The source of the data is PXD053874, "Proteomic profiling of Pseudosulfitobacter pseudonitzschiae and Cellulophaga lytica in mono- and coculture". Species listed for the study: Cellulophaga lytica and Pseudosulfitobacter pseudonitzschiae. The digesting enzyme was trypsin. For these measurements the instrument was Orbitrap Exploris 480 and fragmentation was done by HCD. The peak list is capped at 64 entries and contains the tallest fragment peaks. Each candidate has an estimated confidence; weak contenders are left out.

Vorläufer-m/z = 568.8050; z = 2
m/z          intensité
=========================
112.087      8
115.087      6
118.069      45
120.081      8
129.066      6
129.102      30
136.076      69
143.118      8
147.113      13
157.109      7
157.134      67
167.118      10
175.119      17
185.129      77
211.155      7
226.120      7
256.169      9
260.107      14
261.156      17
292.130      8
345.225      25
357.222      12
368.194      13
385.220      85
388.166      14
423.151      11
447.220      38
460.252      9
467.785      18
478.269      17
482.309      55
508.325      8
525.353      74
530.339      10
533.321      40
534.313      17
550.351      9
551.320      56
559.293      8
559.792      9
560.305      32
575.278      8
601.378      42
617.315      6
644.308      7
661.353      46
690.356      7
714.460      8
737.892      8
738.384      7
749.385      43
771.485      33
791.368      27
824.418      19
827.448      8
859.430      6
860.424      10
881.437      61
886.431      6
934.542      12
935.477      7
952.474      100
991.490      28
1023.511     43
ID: LAAGYTLGENK (99%)
Molecular formula: C50H81N13O17
Monoisotopic mass: 1135.5873 Da
Error: +7.1 ppm
Matched intensity: 43%
Cleavages seen: 9 of 10
Protein: TonB-dependent receptor (Celly_1047, F0RES1)
Organism: Cellulophaga lytica
Order not shown by the fragments: G8-E9
Fragment assignments: y9 (952.474), b2 (185.129), imm. Y (136.076), a2 (157.134), y8 (881.437), y6 (661.353), y10 (1023.511), y4 (447.220), y5 (560.305), y1-18 (129.102), y7 (824.418), y2 (261.156), y1 (147.113), b2-18 (167.118), b3 (256.169), prec-18^2 (559.792), internal AGY (292.130), b6-18 (559.293), internal AG (129.066)